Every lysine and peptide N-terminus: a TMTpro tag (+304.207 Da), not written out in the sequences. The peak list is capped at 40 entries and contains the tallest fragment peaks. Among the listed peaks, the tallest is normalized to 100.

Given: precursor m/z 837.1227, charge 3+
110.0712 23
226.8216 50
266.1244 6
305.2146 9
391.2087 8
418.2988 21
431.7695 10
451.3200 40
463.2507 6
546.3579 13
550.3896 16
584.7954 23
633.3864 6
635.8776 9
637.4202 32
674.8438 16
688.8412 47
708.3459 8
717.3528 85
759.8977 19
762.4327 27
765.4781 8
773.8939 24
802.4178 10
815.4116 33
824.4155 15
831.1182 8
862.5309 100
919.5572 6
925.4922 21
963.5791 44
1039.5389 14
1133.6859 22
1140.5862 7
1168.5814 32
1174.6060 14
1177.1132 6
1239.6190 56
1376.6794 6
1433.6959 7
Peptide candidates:
- IQSEYNEAHGITPQSVK (confident, 99%)
Theoretical neutral mass: 2508.3469 Da
Error: -0.3 ppm
From protein: UvrABC system protein B (uvrB, Q6MKS1)
Protein's organism: Bdellovibrio bacteriovorus
Precursor neutral mass: 2508.346 Da
Labelled peaks:
451.3200 → y1
550.3896 → y2
637.4202 → y3
765.4781 → y4
862.5309 → y5
431.7695 → y5^2
963.5791 → y6
1133.6859 → y8
635.8776 → y9^2
418.2988 → b1
546.3579 → b2
633.3864 → b3
762.4327 → b4
925.4922 → b5
1039.5389 → b6
1168.5814 → b7
1239.6190 → b8
1376.6794 → b9
688.8412 → b9^2
1433.6959 → b10
717.3528 → b10^2
773.8939 → b11^2
824.4155 → b12^2
708.3459 → b10-18^2
815.4116 → b12-18^2
1140.5862 → a7
831.1182 → p-18^3
266.1244 → int AHG
110.0712 → Imm-H
305.2146 → whole tag

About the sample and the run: Origin (species): Bdellovibrio bacteriovorus HD100. The digest was prepared with trypsin. Acquisition was done on Orbitrap Fusion Lumos.